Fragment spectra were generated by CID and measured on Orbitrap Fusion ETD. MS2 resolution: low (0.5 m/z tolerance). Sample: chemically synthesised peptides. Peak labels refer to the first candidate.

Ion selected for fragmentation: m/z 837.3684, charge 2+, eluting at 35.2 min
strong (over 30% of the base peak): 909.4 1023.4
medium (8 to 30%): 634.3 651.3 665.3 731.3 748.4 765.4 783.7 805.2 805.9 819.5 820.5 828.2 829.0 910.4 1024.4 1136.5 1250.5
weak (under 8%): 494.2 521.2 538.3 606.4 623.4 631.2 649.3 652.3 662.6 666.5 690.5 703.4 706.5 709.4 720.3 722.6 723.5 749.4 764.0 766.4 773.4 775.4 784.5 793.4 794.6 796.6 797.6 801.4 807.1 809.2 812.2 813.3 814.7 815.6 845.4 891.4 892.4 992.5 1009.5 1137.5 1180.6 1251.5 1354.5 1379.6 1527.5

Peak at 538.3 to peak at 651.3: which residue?
Gap of 113.0 observed, consistent with residue mass 113.1 for leucine or isoleucine (L/I).

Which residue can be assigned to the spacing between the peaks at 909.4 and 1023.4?
They sit 114.0 apart, and that matches asparagine (N) (residue mass 114.0).

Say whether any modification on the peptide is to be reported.
Yes. What should be reported: oxidation on M8.

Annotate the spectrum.
ion	m/z
y4	494.2
y6 +GN	665.3
y8 +PM[+15.9949]	909.4
y9 +N	1023.4
y10 +L	1136.5
y12 +EN	1379.6
y12(2+)	690.5
y13(2+) +F	764.0
b4	538.3
b5 +L	651.3
b6 +N	765.4
b8 +PM[+15.9949]	1009.5
b10 +GN	1180.6
b13 +SME	1527.5
y8-18	891.4
y8-17	892.4
b4-17	521.2
b5-17	634.3
b6-17	748.4
b7-17	845.4
b8-17	992.5
a5	623.4
y11 or b11-17	1250.5
p-18(2+)	828.2
b5+i	652.3
y6+i	666.5
b6-17+i	749.4
b6+i	766.4
y8+i	910.4
y9+i	1024.4
y10+i	1137.5

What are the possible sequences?
FFENLNPM[+15.9949]GNSMEK
Probability correct: 0.98

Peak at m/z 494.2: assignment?
m/z 494.2 = y4; the last 4 residues (SMEK), charge 1+.